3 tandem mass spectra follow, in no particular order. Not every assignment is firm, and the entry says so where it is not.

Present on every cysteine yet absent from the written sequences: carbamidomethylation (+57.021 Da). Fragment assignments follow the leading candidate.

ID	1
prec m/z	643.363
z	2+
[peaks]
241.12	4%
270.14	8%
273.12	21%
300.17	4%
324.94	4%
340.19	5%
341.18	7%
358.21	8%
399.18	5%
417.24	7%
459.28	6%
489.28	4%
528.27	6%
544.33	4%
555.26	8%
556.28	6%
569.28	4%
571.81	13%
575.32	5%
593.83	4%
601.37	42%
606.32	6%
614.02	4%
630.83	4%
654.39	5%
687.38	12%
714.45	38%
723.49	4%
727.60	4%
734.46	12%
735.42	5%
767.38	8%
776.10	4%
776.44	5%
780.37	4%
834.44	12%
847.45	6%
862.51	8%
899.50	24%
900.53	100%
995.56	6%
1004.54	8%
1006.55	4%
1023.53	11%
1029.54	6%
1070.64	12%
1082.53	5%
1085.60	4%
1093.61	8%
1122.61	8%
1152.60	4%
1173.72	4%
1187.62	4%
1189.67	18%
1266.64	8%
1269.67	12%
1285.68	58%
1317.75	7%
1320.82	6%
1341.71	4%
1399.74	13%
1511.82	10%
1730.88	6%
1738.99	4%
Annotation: b3 (273.12), y3 (417.24), b5-NH3 (555.26), y5 (601.37), y6 (714.45), y7 (900.53), y9 (1070.64), b10-H2O (1093.61)
Top hit: TNGIWILAELR 99%
Chemical formula: C59H96N16O16 | Intensity explained: 35% | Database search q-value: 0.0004 | Specificity: one end was not made by the enzyme | Residues the ladder does not order: T1-N2, L7-A8, E9-R11

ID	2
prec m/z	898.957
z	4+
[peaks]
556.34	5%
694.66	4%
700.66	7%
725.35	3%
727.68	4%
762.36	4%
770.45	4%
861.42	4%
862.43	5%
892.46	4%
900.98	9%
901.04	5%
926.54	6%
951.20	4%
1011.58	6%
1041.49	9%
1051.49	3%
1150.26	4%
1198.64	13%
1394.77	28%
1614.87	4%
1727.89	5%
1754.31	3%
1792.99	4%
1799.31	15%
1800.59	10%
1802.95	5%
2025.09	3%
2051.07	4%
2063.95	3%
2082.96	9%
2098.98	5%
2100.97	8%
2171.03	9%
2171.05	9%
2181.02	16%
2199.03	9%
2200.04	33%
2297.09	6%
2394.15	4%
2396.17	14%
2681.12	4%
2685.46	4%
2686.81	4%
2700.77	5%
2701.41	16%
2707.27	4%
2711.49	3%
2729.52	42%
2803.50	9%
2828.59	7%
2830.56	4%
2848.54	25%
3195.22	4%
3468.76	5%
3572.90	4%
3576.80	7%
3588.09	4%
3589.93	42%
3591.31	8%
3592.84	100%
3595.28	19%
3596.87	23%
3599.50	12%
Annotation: nothing assigned
Top hit: no confident match

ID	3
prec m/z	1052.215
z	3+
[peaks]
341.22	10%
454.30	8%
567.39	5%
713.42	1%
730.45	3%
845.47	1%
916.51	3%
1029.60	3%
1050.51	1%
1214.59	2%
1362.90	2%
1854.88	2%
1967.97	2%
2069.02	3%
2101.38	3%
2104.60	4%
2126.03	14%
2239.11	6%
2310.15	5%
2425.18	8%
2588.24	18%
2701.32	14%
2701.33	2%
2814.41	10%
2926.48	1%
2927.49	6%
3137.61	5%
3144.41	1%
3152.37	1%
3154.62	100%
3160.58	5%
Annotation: b3 (341.22), b4 (454.30), b5 (567.39), b6-NH3 (713.42), b6 (730.45), b7 (845.47), b8 (916.51), b9 (1029.60), y16 (1854.88), y17 (1967.97), y18 (2069.02), y19 (2126.03), y20 (2239.11), y21 (2310.15), y22 (2425.18), y23 (2588.24), y24 (2701.33), y25 (2814.41), y26 (2927.49), parent (3154.62)
Top hit: NLLILYDAIGTLADSVGHHLNKPEYIQM[Oxidation] 70%; or NLLILYDAIGTLADSVGHHLNKP[Oxidation]EYIQM 10%
Same sequence; the site is what is uncertain.

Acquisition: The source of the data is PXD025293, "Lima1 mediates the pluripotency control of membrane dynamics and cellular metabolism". Organism(s): Mus musculus. Proteins were cut into peptides with trypsin. MS used: timsTOF Pro. Processing: isotope clusters collapsed and converted to charge 1; other peaks left as measured.